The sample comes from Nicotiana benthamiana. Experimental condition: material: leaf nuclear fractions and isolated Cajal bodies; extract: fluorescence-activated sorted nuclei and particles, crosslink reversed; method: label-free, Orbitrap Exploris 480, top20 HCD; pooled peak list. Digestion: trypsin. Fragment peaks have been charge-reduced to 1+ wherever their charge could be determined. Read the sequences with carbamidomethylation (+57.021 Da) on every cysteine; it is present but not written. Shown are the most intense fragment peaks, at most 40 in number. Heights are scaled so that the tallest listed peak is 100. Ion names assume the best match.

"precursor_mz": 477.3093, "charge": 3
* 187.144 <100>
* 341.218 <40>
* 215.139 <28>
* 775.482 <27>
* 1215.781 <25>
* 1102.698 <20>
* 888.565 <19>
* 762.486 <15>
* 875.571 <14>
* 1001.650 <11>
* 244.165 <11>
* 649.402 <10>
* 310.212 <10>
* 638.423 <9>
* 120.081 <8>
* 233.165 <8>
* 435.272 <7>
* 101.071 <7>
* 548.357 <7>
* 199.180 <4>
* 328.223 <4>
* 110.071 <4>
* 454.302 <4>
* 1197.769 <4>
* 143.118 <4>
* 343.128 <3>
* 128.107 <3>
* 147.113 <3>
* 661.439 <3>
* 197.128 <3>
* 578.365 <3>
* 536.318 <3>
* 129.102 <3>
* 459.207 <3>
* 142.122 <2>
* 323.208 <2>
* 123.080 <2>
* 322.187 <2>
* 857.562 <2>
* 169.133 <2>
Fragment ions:
* 147.113 = y1+
* 244.165 = y2+
* 341.218 = y3+
* 454.302 = y4+
* 638.423 = y6+
* 775.482 = y7+
* 888.565 = y8+
* 1001.650 = y9+
* 1102.698 = y10+
* 1215.781 = y11+
* 215.139 = b2+
* 328.223 = b3+
* 129.102 = y1-H2O+
* 323.208 = y3-H2O+
* 1197.769 = y11-H2O+
* 197.128 = b2-H2O+
* 310.212 = b3-H2O+
* 187.144 = a2+
* 322.187 = internal IHA
* 435.272 = internal IIHA
* 110.071 = H immonium
Rank 1: TLLTIIHAILPPK
Match confidence: 99%
Other contenders: none in contention
Elemental formula: C69H120N16O16
Calculated mass: 1428.9068 Da
Error: -0.5 ppm
Share of listed intensity explained: 77%
Cleavages seen: 10 of 12
Neutral mass: 1428.906 Da
Residues the ladder does not order: T1-L2, A8-I9